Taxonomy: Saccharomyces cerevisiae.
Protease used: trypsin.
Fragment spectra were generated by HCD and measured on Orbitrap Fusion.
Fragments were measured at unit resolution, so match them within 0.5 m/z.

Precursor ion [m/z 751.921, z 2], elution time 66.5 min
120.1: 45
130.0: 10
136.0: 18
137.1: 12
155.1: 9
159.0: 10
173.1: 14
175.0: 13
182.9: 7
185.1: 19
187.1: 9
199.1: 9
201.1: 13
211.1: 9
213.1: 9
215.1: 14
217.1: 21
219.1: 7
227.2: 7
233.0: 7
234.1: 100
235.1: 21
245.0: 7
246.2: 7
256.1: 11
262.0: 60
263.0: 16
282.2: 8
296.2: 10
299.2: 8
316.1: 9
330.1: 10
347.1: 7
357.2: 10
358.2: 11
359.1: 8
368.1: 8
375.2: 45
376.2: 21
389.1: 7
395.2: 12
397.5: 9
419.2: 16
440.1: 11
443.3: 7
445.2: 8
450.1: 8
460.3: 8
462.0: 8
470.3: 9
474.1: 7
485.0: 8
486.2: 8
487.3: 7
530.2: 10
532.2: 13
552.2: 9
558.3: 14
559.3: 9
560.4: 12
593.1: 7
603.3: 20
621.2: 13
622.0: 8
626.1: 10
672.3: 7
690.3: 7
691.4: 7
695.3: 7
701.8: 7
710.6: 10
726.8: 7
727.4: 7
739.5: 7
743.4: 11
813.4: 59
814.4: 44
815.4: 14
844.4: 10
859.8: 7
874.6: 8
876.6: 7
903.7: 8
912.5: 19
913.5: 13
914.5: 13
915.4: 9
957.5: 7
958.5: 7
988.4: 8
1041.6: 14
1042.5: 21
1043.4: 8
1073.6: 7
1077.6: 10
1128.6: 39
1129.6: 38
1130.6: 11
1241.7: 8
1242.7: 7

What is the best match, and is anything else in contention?
NFLSEVPLALYTK(+8)
Match probability: 0.99

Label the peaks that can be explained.
155.1 (y1 +K(+8)), 256.1 (y2 +T), 419.2 (y3 +Y), 532.2 (y4 +L), 603.3 (y5 +A), 813.4 (y7 +PL), 912.5 (y8 +V), 1041.6 (y9 +E), 1128.6 (y10 +S), 1241.7 (y11 +L), 262.0 (b2 +NF), 375.2 (b3 +L), 690.3 (b6 +SEV), 245.0 (b2-NH3), 357.2 (b3-H2O), 358.2 (b3-NH3), 445.2 (b4-NH3), 672.3 (b6-H2O), 234.1 (a2), 347.1 (a3), 120.1 (immonium F), 136.0 (immonium Y), 913.5 (y8+i), 1242.7 (y11+i)

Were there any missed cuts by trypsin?
Count: 0.

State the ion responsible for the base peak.
Identity of m/z 234.1: a2 - the first 2 residues (NF), charge 1+, minus CO.

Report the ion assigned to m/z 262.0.
m/z 262.0 is b2: the first 2 residues (NF), charge 1+.

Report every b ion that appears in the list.
b2, b3 and b6.